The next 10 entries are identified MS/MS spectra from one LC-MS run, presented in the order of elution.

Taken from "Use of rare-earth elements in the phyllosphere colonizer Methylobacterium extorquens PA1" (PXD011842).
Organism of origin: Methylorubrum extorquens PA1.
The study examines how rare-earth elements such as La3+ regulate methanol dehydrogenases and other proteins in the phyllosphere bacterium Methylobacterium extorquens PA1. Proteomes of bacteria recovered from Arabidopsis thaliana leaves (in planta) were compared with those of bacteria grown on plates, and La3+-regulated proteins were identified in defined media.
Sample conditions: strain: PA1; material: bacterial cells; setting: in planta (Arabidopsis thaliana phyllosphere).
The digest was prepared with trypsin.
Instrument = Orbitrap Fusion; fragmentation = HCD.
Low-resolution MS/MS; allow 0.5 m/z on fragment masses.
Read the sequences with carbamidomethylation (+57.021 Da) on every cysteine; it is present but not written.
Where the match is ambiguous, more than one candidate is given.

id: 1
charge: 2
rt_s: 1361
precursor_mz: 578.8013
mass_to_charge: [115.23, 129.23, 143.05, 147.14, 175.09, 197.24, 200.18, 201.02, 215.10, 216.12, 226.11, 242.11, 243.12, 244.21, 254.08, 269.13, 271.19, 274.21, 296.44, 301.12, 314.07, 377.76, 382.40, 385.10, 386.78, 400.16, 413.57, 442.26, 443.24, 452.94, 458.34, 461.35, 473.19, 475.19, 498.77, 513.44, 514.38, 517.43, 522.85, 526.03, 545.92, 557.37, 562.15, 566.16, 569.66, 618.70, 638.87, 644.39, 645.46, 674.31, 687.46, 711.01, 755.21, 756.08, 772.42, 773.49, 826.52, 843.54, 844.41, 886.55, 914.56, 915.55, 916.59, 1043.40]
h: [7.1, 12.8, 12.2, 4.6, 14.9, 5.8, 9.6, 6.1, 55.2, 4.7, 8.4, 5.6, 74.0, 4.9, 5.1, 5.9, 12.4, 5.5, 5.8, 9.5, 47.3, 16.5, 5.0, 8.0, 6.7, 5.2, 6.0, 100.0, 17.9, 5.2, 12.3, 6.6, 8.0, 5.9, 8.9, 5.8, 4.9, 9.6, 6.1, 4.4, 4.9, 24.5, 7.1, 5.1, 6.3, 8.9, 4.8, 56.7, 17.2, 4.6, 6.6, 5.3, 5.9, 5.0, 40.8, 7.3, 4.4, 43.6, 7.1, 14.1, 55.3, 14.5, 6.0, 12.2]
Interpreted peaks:
175.09,y1
274.21,y2
442.26,y4
557.37,y5
644.39,y6
772.42,y7
386.78,y7 2+
843.54,y8
914.56,y9
1043.40,y10
243.12,b2
314.07,b3
385.10,b4
377.76,y7-H2O 2+
826.52,y8-NH3
215.10,a2
443.24,y4 isotope
645.46,y6 isotope
773.49,y7 isotope
844.41,y8 isotope
915.55,y9 isotope
Candidate: IEAAQSDPAVR
P(correct): 0.99
Intensity explained: 68% | Taxon: Methylorubrum extorquens | Neutral mass: 1155.588 Da | Residues whose order the peaks leave open: P8-A9

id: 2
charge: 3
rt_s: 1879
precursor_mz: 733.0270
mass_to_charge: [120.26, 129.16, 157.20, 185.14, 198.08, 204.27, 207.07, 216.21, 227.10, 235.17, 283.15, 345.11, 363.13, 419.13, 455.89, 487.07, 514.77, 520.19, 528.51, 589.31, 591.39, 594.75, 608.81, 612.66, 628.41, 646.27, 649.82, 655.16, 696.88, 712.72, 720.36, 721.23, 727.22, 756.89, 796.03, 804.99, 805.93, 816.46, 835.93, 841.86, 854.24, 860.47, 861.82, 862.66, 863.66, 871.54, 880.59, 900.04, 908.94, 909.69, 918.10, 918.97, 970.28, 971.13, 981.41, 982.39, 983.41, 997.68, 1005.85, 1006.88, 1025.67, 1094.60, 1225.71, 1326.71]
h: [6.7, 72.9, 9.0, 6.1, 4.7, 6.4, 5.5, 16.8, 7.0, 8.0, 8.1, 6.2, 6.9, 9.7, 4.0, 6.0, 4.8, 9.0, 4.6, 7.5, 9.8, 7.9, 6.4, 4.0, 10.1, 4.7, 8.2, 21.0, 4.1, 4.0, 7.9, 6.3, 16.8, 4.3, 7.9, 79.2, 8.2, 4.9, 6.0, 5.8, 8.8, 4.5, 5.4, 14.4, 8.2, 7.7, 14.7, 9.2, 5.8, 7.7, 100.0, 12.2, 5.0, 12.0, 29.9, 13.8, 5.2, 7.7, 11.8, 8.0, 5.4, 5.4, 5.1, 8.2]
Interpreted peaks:
204.27,y2
419.13,y4
520.19,y5
591.39,y6
720.36,y7
880.59,y8
981.41,y9
1094.60,y10
1225.71,y11
1326.71,y12
804.99,y15 2+
918.10,y17 2+
1025.67,y19 2+
235.17,b2
363.13,b3
589.31,b5
871.54,b8
608.81,b11 2+
997.68,b18 2+
129.16,y1-H2O
860.47,y16-H2O 2+
207.07,a2
655.16,y18 3+ or y12-H2O 2+
727.22,precursor-H2O 3+
982.39,y9 isotope
Candidate: FSKPEPGKTMITCEATSQGK
P(correct): 0.99
Intensity explained: 62% | Taxon: Methylorubrum extorquens | Neutral mass: 2196.059 Da | Residues whose order the peaks leave open: P4-E5, P6-K8, S17-Q18, G19-K20

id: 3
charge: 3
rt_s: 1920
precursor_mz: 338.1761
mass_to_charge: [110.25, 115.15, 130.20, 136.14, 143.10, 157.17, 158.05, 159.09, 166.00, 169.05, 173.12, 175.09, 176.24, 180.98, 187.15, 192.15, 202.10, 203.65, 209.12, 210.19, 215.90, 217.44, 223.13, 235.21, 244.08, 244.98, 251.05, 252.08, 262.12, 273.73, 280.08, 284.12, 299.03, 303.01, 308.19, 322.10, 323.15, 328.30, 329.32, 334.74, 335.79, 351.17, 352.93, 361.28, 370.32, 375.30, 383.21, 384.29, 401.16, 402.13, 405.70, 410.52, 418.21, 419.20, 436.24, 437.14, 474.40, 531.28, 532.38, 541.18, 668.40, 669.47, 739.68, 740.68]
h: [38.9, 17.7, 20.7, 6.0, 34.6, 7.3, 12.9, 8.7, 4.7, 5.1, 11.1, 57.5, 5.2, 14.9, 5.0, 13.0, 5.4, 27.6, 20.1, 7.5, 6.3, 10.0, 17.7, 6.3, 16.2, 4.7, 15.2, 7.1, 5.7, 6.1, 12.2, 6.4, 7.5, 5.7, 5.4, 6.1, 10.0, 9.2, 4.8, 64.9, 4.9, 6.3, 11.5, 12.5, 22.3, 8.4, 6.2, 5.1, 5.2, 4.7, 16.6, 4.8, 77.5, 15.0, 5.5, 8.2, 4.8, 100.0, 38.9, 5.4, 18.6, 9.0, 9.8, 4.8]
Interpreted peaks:
175.09,y1
361.28,y2
418.21,y3
531.28,y4
668.40,y5
334.74,y5 2+
370.32,y6 2+
405.70,y7 2+
173.12,b4 2+
158.05,y1-NH3
401.16,y3-NH3
110.25,imm(H)
159.09,imm(W)
419.20,y3 isotope
532.38,y4 isotope
669.47,y5 isotope
Candidate: MAAAHLGWR
P(correct): 0.99
Intensity explained: 53% | Taxon: Methylorubrum extorquens | Neutral mass: 1011.506 Da | Residues whose order the peaks leave open: M1-A2

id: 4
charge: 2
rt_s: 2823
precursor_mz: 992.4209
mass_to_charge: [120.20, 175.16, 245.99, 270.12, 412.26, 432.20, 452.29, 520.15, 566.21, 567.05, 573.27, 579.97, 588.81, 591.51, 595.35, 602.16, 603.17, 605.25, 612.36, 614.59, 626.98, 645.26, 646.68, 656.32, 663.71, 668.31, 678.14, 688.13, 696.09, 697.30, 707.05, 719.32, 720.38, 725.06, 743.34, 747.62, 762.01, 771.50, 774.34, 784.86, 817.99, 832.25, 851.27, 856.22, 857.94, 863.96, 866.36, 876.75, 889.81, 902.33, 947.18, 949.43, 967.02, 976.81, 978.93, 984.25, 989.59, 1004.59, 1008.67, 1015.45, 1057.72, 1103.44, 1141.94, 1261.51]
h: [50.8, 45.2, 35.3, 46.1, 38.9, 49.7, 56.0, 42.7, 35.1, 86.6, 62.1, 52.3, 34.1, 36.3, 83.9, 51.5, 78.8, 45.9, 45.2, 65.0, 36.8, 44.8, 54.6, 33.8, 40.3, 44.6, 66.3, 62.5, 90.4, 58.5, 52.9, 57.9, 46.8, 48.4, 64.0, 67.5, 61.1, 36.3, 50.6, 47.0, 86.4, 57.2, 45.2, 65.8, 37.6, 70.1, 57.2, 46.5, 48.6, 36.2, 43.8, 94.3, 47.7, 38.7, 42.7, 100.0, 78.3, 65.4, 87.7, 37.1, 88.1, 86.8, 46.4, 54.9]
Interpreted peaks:
175.16,y1
432.20,y4
902.33,y7
989.59,y8
1103.44,y9
1261.51,y11
595.35,y5 or b5
Candidate: FVTSCQSANSCFYGEAR
P(correct): 0.99
Intensity explained: 12% | Neutral mass: 1982.827 Da | Residues whose order the peaks leave open: F1-Q6, S7-A8, C11-Y13, G14-A16

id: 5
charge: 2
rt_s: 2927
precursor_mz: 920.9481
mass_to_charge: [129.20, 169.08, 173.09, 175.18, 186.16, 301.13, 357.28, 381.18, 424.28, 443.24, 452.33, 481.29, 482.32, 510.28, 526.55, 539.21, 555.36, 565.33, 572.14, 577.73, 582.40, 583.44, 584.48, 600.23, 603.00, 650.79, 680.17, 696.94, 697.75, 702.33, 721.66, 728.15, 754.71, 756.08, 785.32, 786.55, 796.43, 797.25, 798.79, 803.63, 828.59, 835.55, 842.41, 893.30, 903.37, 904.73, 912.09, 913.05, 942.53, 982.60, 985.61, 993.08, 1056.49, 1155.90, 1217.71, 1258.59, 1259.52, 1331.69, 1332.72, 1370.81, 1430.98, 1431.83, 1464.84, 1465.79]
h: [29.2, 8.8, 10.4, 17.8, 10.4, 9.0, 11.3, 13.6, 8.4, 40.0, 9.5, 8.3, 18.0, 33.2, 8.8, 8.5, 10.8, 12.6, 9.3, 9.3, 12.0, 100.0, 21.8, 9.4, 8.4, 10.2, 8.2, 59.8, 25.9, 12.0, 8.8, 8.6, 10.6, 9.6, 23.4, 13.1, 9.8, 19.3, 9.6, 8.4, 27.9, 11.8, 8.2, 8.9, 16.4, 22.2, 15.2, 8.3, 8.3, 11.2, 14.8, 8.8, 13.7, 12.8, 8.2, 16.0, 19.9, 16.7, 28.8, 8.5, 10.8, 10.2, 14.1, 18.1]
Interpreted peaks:
175.18,y1
583.44,y5
985.61,y9
1331.69,y12
510.28,b5
785.32,b7
1056.49,b10
1258.59,b12
565.33,y5-H2O
169.08,b2-H2O
482.32,a5
912.09,precursor-H2O 2+
584.48,y5 isotope
Candidate: GESHVDCASLSDPVLVR
P(correct): 0.99
Intensity explained: 31% | Taxon: Methylorubrum extorquens | Neutral mass: 1839.882 Da | Residues whose order the peaks leave open: G1-V5, D6-C7, S9-L10, S11-D12, P13-V16

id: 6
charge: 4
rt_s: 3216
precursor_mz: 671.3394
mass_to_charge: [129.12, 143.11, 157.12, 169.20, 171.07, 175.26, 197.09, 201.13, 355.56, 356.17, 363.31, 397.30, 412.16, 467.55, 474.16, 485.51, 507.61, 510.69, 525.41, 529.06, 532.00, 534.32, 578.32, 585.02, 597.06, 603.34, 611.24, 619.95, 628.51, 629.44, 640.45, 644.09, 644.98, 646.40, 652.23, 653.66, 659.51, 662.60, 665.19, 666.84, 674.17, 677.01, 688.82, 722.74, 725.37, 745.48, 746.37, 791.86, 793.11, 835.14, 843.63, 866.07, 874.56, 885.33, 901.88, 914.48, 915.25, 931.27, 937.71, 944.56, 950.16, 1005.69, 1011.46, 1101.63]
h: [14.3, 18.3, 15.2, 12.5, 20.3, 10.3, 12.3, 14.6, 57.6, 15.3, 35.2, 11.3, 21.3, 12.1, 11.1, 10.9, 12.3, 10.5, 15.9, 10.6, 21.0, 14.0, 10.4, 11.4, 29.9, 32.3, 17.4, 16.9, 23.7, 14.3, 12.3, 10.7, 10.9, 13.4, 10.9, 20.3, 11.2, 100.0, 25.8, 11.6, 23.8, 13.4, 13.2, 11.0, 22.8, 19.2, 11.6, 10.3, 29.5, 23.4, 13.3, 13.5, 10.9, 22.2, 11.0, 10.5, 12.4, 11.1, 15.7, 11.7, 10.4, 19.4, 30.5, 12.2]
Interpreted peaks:
175.26,y1
474.16,y4
603.34,y5
745.48,y7
874.56,y8
1101.63,y10
722.74,y13 2+
866.07,y16 2+
355.56,b6 2+
534.32,b9 2+
585.02,b10 2+
677.01,b12 2+
157.12,y1-H2O
578.32,b5-NH3
746.37,y7 isotope
Candidate: ATREHDIEDTALKTNLEAAEEVAR
P(correct): 0.99
Intensity explained: 22% | Taxon: Methylorubrum extorquens | Neutral mass: 2681.328 Da | Residues whose order the peaks leave open: A1-D6, I7-E8, K13-T14, N15-L16, E21-A23

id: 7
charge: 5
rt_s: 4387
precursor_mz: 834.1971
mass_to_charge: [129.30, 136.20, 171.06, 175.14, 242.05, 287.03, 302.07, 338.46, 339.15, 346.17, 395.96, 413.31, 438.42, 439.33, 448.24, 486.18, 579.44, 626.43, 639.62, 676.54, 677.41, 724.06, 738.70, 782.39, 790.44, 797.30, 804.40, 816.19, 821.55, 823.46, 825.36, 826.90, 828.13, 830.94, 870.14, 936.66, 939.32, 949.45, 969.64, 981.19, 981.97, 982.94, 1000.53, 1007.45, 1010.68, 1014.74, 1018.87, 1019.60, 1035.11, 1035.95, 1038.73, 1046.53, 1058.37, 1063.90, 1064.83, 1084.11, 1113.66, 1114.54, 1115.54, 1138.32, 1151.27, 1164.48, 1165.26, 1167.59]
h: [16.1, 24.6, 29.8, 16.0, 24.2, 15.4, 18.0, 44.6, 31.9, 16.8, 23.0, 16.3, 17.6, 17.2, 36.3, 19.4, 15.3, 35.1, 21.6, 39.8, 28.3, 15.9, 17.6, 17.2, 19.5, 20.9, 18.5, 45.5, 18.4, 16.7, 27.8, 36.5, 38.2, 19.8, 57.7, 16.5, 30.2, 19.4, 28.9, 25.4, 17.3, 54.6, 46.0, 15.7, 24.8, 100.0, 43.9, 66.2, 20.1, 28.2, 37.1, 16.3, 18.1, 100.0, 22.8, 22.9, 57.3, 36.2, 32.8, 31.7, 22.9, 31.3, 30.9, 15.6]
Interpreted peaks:
175.14,y1
448.24,y4
579.44,y5
676.54,y6
790.44,y7
395.96,y7 2+
1113.66,y10
821.55,y15 2+
870.14,y16 2+
1035.11,y19 2+
1063.90,y30 3+
171.06,b2
242.05,b3
1151.27,b22 2+
823.46,a8
830.94,precursor-H2O 5+
136.20,imm(Y)
1114.54,y10 isotope
Candidate: LGAFDYLAKPADADEIHGTLMAQPGERADPPENPMSADR
P(correct): 0.90
Intensity explained: 31% | Neutral mass: 4165.949 Da | Residues whose order the peaks leave open: L1-G2, F4-K9, P10-L20, M21-A22, G25-D29, P30-E32, S36-D38

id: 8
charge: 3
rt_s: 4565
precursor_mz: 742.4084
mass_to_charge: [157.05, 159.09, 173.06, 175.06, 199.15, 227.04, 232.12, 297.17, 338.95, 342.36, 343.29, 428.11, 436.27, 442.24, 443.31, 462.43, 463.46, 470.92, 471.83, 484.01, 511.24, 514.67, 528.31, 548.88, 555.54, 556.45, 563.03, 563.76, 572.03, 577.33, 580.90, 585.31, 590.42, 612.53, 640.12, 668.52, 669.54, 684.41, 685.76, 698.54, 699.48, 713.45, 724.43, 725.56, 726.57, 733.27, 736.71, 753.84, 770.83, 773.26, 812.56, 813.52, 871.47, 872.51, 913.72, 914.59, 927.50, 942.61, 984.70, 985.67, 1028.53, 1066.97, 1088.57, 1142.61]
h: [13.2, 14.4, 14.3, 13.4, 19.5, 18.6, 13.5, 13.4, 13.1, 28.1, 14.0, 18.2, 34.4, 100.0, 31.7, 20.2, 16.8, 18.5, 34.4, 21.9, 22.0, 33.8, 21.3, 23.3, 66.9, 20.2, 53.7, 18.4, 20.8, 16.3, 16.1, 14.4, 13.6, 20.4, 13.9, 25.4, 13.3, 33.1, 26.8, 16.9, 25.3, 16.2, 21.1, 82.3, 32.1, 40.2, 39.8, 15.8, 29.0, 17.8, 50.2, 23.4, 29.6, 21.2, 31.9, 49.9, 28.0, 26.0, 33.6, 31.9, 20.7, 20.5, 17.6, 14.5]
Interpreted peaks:
442.24,y4
555.54,y5
668.52,y6
725.56,y7
812.56,y8
913.72,y9
984.70,y10
871.47,b9
436.27,b9 2+
942.61,b10
471.83,b10 2+
528.31,b11 2+
1142.61,b12
572.03,b12 2+
563.03,b12-H2O 2+
612.53,b13-H2O 2+
698.54,b15-H2O 2+
175.06,y1 or a2
736.71,precursor-H2O 3+
443.31,y4 isotope
556.45,y5 isotope
669.54,y6 isotope
726.57,y7 isotope
813.52,y8 isotope
872.51,b9 isotope
Candidate: AMRGPGSDVALSVATSGLLPVAR
P(correct): 0.99
Intensity explained: 51% | Neutral mass: 2224.203 Da | Residues whose order the peaks leave open: A1-V9, P20-R23

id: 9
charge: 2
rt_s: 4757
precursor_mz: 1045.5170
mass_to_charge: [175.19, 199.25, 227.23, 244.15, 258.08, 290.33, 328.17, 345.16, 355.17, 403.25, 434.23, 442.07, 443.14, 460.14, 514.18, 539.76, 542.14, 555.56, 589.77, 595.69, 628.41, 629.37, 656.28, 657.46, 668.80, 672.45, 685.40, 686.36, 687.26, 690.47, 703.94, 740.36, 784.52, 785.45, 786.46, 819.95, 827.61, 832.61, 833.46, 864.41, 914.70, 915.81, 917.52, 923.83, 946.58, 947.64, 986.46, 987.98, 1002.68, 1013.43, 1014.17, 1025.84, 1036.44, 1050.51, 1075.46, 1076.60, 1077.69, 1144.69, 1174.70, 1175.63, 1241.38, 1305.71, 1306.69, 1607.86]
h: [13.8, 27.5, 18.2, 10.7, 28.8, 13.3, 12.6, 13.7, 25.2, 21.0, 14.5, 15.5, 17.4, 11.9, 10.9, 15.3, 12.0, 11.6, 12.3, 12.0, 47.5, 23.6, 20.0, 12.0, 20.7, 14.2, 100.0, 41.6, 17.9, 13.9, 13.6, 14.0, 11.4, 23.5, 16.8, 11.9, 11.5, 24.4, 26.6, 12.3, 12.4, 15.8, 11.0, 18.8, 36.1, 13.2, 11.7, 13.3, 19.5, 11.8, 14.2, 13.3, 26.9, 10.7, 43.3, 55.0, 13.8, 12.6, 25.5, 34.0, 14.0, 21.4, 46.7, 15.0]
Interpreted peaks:
175.19,y1
290.33,y2
403.25,y3
628.41,y6
685.40,y7
832.61,y8
946.58,y9
1075.46,y10
1174.70,y11
1305.71,y12
227.23,b2
355.17,b3
785.45,b7
1144.69,b10
199.25,a2
1036.44,precursor-H2O 2+
629.37,y6 isotope
947.64,y9 isotope
Candidate: LIQESDVMVENFGPGALDR
P(correct): 0.99
Intensity explained: 40% | Taxon: Methylorubrum extorquens | Neutral mass: 2089.019 Da | Residues whose order the peaks leave open: E4-V7, P14-A16

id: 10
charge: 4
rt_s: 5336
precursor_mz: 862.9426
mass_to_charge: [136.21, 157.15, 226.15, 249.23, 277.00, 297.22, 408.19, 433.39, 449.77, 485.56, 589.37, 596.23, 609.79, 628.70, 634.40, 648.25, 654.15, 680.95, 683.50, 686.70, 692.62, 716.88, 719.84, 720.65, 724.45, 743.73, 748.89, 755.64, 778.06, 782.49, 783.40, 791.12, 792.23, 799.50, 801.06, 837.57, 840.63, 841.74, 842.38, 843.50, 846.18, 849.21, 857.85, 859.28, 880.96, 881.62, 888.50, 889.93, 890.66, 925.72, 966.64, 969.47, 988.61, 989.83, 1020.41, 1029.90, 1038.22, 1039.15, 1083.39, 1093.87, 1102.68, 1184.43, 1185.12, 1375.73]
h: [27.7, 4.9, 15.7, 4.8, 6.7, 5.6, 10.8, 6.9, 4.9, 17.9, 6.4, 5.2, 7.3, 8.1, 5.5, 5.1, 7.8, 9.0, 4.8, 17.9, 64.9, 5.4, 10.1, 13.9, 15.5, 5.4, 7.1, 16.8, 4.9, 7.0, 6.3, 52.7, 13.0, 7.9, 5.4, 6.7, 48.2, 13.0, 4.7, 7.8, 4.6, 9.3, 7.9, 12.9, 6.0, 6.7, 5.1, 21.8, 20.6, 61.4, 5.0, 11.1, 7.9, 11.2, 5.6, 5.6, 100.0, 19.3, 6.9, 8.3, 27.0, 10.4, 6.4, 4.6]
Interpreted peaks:
719.84,y13 2+
755.64,y14 2+
791.12,y15 2+
840.63,y16 2+
889.93,y17 2+
925.72,y18 2+
989.83,y19 2+
1038.22,y20 2+
692.62,y20 3+
1102.68,y21 2+
1184.43,y22 2+
799.50,b9
969.47,b11
157.15,y1-H2O
880.96,y17-H2O 2+
297.22,b4-NH3
1093.87,y21-H2O 2+ or y21-NH3 2+
136.21,imm(Y)
Candidate: ANAGDAEGLVALYEPQAVVAAGDIVATGHDEIRR
P(correct): 0.90
Intensity explained: 56% | Neutral mass: 3447.741 Da | Residues whose order the peaks leave open: A1-L9, V10-A11, G22-R34